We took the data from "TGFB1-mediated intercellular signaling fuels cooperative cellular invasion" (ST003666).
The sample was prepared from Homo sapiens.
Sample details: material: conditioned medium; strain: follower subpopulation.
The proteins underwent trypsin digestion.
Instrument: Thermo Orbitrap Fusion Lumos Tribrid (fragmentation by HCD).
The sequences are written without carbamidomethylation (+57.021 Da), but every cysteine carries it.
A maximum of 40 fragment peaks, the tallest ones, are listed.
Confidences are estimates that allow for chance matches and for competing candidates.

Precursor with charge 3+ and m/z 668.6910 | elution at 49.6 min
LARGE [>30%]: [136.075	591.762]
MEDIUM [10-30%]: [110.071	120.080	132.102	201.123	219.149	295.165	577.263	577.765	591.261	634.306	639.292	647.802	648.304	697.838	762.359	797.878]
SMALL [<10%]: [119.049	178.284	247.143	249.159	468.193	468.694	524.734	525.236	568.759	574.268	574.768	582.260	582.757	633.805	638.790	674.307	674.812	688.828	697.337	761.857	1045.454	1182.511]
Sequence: DLQTSTHVETLLTFSALK [tentative, 60%]
Interpreted peaks:
* 110.071 = imm. H
* 120.080 = imm. F
* 201.123 = a2+